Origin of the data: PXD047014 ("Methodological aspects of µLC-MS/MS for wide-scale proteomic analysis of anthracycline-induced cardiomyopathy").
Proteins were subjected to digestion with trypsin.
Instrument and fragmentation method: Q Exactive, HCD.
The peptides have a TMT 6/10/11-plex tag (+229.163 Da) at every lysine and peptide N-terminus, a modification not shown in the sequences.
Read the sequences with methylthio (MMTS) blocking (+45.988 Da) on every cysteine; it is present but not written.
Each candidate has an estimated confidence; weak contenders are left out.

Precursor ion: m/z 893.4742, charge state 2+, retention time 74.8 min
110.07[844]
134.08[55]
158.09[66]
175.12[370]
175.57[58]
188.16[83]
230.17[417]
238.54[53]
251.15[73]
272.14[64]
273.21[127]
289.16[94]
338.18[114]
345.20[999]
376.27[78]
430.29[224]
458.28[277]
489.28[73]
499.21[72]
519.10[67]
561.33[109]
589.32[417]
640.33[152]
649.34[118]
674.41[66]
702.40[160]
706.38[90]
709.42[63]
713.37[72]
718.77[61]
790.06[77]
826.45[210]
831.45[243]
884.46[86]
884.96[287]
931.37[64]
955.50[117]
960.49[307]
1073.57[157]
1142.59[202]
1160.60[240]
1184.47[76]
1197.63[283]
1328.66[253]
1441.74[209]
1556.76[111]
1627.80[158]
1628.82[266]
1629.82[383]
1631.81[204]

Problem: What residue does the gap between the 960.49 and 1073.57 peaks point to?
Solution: Gap 113.08: leucine or isoleucine (L/I), residue mass 113.08.

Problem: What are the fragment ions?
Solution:
175.12 → y1
289.16 → y2
489.28 → y4
713.37 → y6
826.45 → y7
955.50 → y8
1197.63 → y10
1328.66 → y11
1441.74 → y12
345.20 → b1
458.28 → b2
589.32 → b3
702.40 → b4
831.45 → b5
960.49 → b6
1073.57 → b7
1160.60 → b8
649.34 → b9^2
158.09 → y1-17
272.14 → y2-17
1142.59 → b8-18
640.33 → b9-18^2
430.29 → a2
561.33 → a3
674.41 → a4
884.46 → precursor-18^2
884.96 → precursor-17^2
251.15 → int. HL
338.18 → int. LSH
110.07 → imm H
230.17 → intact tag

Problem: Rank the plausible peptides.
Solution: DIMLEELSHLSNR - secure, 99%

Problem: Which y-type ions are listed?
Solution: y1, y2, y4, y6, y7, y8, y10, y11 and y12.

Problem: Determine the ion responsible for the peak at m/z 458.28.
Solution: mz=458.28; ion=b2; description=the first 2 residues (DI), charge 1+

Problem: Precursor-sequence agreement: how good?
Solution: Theory gives m/z 893.4720; the error is then +2.5 ppm.

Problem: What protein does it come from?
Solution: Myozenin 2 (MYOZ2, A0A5F9C8L8), residues 48 to 60.